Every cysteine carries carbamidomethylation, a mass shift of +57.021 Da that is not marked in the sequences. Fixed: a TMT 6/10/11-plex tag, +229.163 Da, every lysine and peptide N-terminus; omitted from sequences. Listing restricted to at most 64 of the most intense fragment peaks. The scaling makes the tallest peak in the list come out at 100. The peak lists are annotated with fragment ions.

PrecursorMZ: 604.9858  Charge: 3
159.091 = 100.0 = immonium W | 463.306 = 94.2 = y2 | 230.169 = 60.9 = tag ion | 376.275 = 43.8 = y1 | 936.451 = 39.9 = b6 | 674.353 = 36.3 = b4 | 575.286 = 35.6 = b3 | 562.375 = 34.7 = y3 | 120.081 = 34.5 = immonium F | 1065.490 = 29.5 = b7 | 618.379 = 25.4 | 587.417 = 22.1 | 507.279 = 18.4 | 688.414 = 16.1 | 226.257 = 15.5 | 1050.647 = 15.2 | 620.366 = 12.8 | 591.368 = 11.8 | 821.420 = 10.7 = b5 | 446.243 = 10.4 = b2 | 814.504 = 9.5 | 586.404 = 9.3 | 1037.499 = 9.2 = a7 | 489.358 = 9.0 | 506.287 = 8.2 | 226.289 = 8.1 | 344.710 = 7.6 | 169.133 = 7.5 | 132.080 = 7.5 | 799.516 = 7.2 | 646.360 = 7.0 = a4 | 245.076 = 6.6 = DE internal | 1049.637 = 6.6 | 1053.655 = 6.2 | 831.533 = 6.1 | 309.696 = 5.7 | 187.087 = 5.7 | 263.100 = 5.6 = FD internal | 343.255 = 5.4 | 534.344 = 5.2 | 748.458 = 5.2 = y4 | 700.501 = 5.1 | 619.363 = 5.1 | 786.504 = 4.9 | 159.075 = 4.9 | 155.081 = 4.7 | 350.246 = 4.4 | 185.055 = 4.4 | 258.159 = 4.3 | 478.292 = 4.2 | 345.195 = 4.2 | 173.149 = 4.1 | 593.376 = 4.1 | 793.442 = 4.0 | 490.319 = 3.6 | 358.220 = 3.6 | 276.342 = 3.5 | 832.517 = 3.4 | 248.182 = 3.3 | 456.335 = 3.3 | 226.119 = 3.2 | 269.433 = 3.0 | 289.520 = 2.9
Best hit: SEEVFDEWVSK
Match confidence: 0.99
Mods: only the fixed ones
Monoisotopic mass: 1811.9347 Da
Share of listed intensity explained: 62%
Cleavages seen: 9 of 10
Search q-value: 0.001
Organism: Homo sapiens
Measured neutral mass: 1811.936 Da
Residues whose order the peaks leave open: S1-E2

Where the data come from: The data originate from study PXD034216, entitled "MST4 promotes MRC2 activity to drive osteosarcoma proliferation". Sample source (organism): Homo sapiens. Experimental condition: strain: SaOS-2; material: osteosarcoma cells; tmt mix: MST4 overexpression and empty vector control, three replicates each. Cleavage enzyme: trypsin. Precursors were fragmented using HCD; instrument: Orbitrap Fusion.